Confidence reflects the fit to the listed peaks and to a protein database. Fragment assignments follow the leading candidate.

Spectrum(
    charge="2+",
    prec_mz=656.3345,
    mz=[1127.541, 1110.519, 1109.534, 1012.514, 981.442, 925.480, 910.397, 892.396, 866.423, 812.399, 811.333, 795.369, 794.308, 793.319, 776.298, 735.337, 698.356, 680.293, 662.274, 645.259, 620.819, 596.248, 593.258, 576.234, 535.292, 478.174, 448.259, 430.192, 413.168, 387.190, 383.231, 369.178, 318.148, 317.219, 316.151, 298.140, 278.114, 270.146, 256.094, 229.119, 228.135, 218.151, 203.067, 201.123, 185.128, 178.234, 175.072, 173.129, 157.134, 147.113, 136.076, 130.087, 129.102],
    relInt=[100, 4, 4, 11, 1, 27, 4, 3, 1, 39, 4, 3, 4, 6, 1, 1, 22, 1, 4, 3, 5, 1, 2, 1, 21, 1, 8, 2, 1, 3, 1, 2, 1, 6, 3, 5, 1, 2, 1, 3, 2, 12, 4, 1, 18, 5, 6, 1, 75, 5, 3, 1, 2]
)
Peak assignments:
y1 +K: 147.113
y2 +A: 218.151
y3 +V: 317.219
y4 +M: 448.259
y5 +S: 535.292
y6 +Y: 698.356
y7 +N: 812.399
y8 +L: 925.480
y9 +S: 1012.514
y10 +N(+0.98): 1127.541
y11(2+) +L: 620.819
b2 +AL: 185.128
b4 +N(+0.98)S: 387.190
y1-H2O: 129.102
y1-NH3: 130.087
y2-NH3: 201.123
y7-NH3: 795.369
y10-H2O: 1109.534
y10-NH3: 1110.519
b4-H2O: 369.178
a2: 157.134
int. N(+0.98)S-CO: 175.072
int. N(+0.98)S: 203.067
int. LN: 228.135
int. LN(+0.98): 229.119
int. NY: 278.114
int. LN(+0.98)S-H2O: 298.140
int. LN(+0.98)S: 316.151
int. SMV: 318.148
int. N(+0.98)SLN: 430.192
imm(Y): 136.076
Hits:
* ALN(+0.98)SLNYSMVAK	0.99
Modifications: deamidation on N3; Elemental formula: C57H94N14O19S; Error: +0.3 ppm; Matched intensity: 89%; Protein: 3-hydroxyisobutyryl-CoA hydrolase, mitochondrial (LOC113501448, A0A7E5WCM0); Species: Trichoplusia ni

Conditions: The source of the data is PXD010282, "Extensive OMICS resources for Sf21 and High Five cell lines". The study covers Spodoptera frugiperda and Trichoplusia ni. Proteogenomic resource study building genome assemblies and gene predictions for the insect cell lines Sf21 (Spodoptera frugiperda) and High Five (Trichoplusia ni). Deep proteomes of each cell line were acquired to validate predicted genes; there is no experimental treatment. Sample conditions: strain: High Five; material: cells; extract: tryptic peptides, high pH reversed-phase prefractionated; method: MaxQuant Andromeda peak list, HCD FTMS. Proteolysis was carried out with trypsin. Processing: isotope clusters collapsed and converted to charge 1; other peaks left as measured.